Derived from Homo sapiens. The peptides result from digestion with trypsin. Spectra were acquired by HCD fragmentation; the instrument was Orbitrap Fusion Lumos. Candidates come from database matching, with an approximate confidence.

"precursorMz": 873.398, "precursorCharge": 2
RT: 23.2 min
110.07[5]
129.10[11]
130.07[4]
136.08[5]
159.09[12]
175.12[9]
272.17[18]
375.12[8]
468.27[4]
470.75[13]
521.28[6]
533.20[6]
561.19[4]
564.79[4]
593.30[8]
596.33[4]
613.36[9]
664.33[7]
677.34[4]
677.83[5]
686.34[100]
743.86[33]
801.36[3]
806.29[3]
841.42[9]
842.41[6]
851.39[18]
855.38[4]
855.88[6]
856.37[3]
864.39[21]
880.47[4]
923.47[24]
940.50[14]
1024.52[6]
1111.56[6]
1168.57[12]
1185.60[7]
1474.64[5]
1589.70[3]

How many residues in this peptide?
It has 16 residues.

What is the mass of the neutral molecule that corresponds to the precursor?
1744.781 Da [(m/z − 1.00728) × 2].

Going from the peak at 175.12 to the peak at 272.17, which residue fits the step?
For a gap of 97.05, the match is proline (P), with residue mass 97.05.

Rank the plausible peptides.
GSDDWGSTPTEQGRPR
Probability correct: 0.99

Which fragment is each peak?
686.34 is y_12^2; 743.86 is y_13^2; 923.47 is y_8-NH3; 864.39 is precursor-H2O^2; 272.17 is y_2; 940.50 is y_8; 470.75 is y_8^2; 1168.57 is y_11-NH3; 159.09 is imm W; 175.12 is y_1; 613.36 is y_5; 593.30 is y_11^2; 375.12 is b_4; 1185.60 is y_11; 1024.52 is y_9-NH3; 533.20 is a_5; 1111.56 is y_10-NH3; 521.28 is y_9^2; 677.83 is y_12-NH3^2; 1474.64 is b_14; 561.19 is b_5; 596.33 is y_5-NH3; 564.79 is y_10^2; 677.34 is y_12-H2O^2; 468.27 is y_4-NH3; 806.29 is b_8

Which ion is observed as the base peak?
It is y_12^2 at m/z 686.34: the last 12 residues (WGSTPTEQGRPR), charge 2+.

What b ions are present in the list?
b4, b5, b8 and b14.

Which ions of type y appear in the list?
y1, y2, y5, y8, y9, y10, y11, y12 and y13.